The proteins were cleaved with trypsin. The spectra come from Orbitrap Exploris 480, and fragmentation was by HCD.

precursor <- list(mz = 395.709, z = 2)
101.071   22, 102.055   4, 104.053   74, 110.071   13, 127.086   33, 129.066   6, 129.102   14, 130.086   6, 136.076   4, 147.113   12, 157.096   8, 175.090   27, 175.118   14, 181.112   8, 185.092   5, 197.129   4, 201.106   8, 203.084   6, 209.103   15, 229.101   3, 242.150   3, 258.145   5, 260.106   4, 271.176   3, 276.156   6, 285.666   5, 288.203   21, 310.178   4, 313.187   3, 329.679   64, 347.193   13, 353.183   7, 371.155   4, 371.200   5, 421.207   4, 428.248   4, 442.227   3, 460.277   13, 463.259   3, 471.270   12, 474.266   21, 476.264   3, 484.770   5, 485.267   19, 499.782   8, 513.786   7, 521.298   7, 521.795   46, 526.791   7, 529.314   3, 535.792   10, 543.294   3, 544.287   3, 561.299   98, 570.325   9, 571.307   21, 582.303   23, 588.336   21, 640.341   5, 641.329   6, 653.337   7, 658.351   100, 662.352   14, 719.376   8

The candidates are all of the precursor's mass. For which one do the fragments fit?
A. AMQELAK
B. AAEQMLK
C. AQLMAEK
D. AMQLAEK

The answer is D.

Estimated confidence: 0.90
Peak labels:
Imm-Q 101.071
Imm-E 102.055
Imm-M 104.053
y1-H2O 129.102
y1-NH3 130.086
y1 147.113
a2 175.090
b2 203.084
y2-H2O 258.145
y2 276.156
y5-H2O++ 285.666
internal QLA 313.187
y3 347.193
internal QLAE 442.227
y4 460.277
y5-H2O 570.325
y5-NH3 571.307
y5 588.336
y6 719.376